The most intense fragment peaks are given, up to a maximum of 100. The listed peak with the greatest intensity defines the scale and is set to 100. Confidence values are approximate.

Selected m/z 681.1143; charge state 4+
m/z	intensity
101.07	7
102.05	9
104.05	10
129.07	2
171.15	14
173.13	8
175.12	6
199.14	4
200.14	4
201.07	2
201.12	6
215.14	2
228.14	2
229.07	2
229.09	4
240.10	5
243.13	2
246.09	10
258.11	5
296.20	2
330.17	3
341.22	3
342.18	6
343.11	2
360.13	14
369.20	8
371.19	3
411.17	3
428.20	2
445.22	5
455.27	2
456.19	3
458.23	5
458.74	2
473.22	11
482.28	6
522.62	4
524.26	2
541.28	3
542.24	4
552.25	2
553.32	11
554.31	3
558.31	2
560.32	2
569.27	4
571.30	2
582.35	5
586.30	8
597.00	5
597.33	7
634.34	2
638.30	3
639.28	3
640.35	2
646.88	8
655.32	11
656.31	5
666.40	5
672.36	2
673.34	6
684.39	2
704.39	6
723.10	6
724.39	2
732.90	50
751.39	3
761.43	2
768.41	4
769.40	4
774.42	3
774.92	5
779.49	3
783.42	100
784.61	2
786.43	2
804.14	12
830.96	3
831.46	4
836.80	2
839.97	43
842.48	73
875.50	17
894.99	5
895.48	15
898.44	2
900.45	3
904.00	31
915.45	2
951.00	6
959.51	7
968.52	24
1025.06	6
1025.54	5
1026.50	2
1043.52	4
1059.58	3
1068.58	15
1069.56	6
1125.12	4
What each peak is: immonium Q (101.07) | immonium E (102.05) | immonium M (104.05) | int. LS-CO (173.13) | y1 (175.12) | int. NL-CO (200.14) | int. LS (201.12) | int. LT (215.14) | int. NL (228.14) | b2-NH3 (229.07) | int. NN (229.09) | int. EQ-H2O (240.10) | int. IE (243.13) | b2 (246.09) | int. EQ (258.11) | int. SIE (330.17) | int. NLL (341.22) | int. NNL (342.18) | b3-NH3 (343.11) | b3 (360.13) | y3 (369.20) | int. IEQ (371.19) | a4 (445.22) | b4-NH3 (456.19) | int. SIEQ (458.23) | b4 (473.22) | y4 (482.28) | y14+++ (522.62) | y5 (553.32) | a5 (558.31) | y15+++ (560.32) | b5-NH3 (569.27) | y10++ (582.35) | b5 (586.30) | y11++ (646.88) | b6-H2O (655.32) | b6-NH3 (656.31) | y6 (666.40) | b6 (673.34) | y12++ (704.39) | y13-NH3++ (724.39) | y13++ (732.90) | b7-H2O (768.41) | b7-NH3 (769.40) | y14-H2O++ (774.42) | y14-NH3++ (774.92) | y7 (779.49) | y14++ (783.42) | b7 (786.43) | y15-H2O++ (830.96) | y15-NH3++ (831.46) | y15++ (839.97) | y16-H2O++ (894.99) | y16-NH3++ (895.48) | b8-NH3 (898.44) | y16++ (904.00) | b8 (915.45) | y17-H2O++ (959.51) | y17++ (968.52) | y18++ (1025.06) | b9-NH3 (1026.50) | b9 (1043.52) | y19-H2O++ (1059.58) | y19++ (1068.58) | y20++ (1125.12)
Ranked matches:
1. MNNLLSIEQLTGDEIRDLLALGHR | 99%
PTMs: none
Molecular formula: C116H197N35O38S
Monoisotopic mass: 2720.4279 Da
Mass error: +0.1 ppm
Intensity explained: 73%
Backbone bonds with an ion: 19 of 23
Protein: Ornithine carbamoyltransferase (arcB, B2UML6)
Organism: Akkermansia muciniphila

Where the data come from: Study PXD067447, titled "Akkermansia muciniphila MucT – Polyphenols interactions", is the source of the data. The sample was obtained from Akkermansia muciniphila ATCC BAA-835. Sample conditions: strain: MucT (ATCC BAA-835); material: cells; medium: basal medium; treatment: vehicle control; time: 12 h. Digestion of the proteins employed trypsin. Instrument: Orbitrap Exploris 480 (fragmentation by HCD).